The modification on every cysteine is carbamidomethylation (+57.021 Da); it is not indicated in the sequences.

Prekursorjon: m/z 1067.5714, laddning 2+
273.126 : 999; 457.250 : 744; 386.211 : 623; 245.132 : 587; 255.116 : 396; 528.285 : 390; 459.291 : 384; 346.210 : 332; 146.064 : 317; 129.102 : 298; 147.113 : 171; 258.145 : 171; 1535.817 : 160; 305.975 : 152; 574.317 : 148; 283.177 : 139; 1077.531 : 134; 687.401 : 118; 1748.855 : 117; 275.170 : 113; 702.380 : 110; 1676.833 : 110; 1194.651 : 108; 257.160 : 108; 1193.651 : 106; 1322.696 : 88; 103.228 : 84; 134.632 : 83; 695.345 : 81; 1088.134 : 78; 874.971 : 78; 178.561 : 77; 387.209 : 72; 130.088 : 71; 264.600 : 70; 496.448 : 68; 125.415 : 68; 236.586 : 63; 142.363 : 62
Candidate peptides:
- (+26.02)-M(+15.99)VLAAAGGVEHQQLLDLAQK [fairly confident]
Modified residues: an acetaldehyde adduct on the N-terminus and oxidation on M1; Precursor error: +1.4 ppm; Bonds covered: 13 of 19; Organism: Homo sapiens; Observed mass: 2133.128 Da; Order not fixed by the main ion series: M1-V2, G7-V9, H11-L14
Marked peaks:
273.126 : 999 b2; 457.250 : 744 b4; 386.211 : 623 b3; 245.132 : 587 a2; 255.116 : 396 b2-H2O; 528.285 : 390 b5; 459.291 : 384 y4; 346.210 : 332 y3; 146.064 : 317 a1; 129.102 : 298 y1-H2O; 147.113 : 171 y1; 258.145 : 171 y2-NH3; 1535.817 : 160 y14; 305.975 : 152 ?; 574.317 : 148 y5; 283.177 : 139 ?; 1077.531 : 134 ?; 687.401 : 118 y6; 1748.855 : 117 ?; 275.170 : 113 y2; 702.380 : 110 y12-H2O++; 1676.833 : 110 ?; 1194.651 : 108 y10 isotope; 257.160 : 108 y2-H2O; 1193.651 : 106 y10; 1322.696 : 88 y11; 103.228 : 84 ?; 134.632 : 83 ?; 695.345 : 81 b8-H2O; 1088.134 : 78 ?; 874.971 : 78 y17++; 178.561 : 77 ?; 387.209 : 72 ?; 130.088 : 71 y1-NH3; 264.600 : 70 ?; 496.448 : 68 ?; 125.415 : 68 ?; 236.586 : 63 ?; 142.363 : 62 ?

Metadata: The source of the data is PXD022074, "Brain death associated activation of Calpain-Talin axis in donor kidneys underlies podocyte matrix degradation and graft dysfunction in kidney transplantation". Species sampled: Homo sapiens. Conditions of this sample: run type: fraction series; material: kidney cortex biopsy, pooled; fraction: gel slice 14. Digestion of the proteins employed trypsin. Which instrument? Q Exactive HF.